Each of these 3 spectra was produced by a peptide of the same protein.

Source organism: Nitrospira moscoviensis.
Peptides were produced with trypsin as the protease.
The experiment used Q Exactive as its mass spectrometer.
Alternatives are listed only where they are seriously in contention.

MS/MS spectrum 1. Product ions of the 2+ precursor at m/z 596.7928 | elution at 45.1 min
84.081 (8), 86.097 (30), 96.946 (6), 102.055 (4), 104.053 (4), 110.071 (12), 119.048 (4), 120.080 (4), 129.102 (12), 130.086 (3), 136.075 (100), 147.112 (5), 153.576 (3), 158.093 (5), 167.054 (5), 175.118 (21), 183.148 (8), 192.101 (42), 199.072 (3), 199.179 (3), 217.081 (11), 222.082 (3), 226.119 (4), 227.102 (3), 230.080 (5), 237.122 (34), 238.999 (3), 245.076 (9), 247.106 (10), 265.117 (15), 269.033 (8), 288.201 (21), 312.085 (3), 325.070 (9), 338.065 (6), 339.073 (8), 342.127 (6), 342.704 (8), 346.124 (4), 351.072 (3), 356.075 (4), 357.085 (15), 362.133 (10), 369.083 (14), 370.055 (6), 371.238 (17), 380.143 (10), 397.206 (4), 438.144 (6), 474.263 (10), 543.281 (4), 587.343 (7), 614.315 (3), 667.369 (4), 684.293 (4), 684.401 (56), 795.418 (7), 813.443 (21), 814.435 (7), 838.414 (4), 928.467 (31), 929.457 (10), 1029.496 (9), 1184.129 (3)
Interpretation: YTDEPLGEIR
Confidence: secure, 99%
Peak identities: 86.10 (imm L/I), 102.06 (imm E), 136.08 (imm Y), 158.09 (y1-NH3), 175.12 (y1), 199.07 (internal TD-H2O), 217.08 (internal TD), 227.10 (internal EP), 237.12 (a2), 245.08 (internal DE), 247.11 (b2-H2O), 265.12 (b2), 288.20 (y2), 342.13 (internal DEP), 342.70 (y6^2), 346.12 (internal TDE), 362.13 (b3-H2O), 380.14 (b3), 397.21 (internal EPLG), 474.26 (y4), 587.34 (y5), 667.37 (y6-NH3), 684.40 (y6), 813.44 (y7), 928.47 (y8)

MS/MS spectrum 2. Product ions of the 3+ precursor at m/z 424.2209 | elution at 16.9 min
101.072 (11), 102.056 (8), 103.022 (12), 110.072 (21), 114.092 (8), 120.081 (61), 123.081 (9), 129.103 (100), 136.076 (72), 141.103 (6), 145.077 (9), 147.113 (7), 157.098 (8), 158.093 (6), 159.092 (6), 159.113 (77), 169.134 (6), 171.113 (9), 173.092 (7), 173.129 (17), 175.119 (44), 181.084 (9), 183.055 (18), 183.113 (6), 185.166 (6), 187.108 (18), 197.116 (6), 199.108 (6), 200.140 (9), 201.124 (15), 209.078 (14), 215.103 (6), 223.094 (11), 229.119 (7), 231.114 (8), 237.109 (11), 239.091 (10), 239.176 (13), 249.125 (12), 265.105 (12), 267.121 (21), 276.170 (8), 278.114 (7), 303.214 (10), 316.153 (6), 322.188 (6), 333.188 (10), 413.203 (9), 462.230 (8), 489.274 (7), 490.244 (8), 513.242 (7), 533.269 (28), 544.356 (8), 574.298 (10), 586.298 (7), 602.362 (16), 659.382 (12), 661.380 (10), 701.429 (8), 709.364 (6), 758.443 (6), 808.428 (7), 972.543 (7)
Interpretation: SVEFFKAEASR
Confidence: secure, 99%
Peak identities: 102.06 (imm E), 120.08 (imm F), 158.09 (y1-NH3), 159.11 (a2), 175.12 (y1), 187.11 (b2), 316.15 (b3), 333.19 (y3), 462.23 (y4), 533.27 (y5), 808.43 (y7)
Likely also present: PTVDVVDLQKR, 3+, precursor 423.91. Ions: 199.11 (b2), 303.21 (y2), 413.20 (b4), 544.36 (y4), 659.38 (y5), 972.54 (y8)

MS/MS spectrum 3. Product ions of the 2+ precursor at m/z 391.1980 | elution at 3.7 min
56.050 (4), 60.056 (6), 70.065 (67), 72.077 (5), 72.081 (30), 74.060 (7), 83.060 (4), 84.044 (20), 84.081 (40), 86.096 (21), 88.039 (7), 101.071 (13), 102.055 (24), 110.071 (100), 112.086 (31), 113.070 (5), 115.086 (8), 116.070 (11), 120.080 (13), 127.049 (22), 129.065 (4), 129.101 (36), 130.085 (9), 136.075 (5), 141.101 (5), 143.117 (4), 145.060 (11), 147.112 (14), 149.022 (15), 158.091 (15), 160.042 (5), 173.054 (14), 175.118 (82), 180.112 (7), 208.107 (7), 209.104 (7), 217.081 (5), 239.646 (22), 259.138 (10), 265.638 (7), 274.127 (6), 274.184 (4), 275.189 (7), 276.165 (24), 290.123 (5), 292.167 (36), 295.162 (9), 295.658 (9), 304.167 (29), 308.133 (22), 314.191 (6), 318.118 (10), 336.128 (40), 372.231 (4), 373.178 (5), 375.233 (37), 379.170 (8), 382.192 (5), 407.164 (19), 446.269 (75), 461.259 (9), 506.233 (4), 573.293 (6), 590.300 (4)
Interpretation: (pyro)-QSHAVTR
Confidence: secure, 99%
Peak identities: 72.08 (imm V), 74.06 (imm T), 84.04 (a1), 101.07 (imm Q), 110.07 (imm H), 112.09 (imm R-NH3), 158.09 (y1-NH3), 175.12 (y1), 209.10 (internal HA), 259.14 (y2-NH3), 276.17 (y2), 292.17 (y5^2), 308.13 (a3), 318.12 (b3-H2O), 336.13 (b3), 375.23 (y3), 379.17 (a4), 382.19 (prec-H2O^2), 407.16 (b4), 446.27 (y4), 506.23 (b5)

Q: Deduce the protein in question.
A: CopG family transcriptional regulator (NITMOv2_3938, A0A0K2GH82).

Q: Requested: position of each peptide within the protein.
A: YTDEPLGEIR (7-16), SVEFFKAEASR (45-55), QSHAVTR (75-81).

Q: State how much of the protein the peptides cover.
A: 30% coverage, from 28 of 93 residues.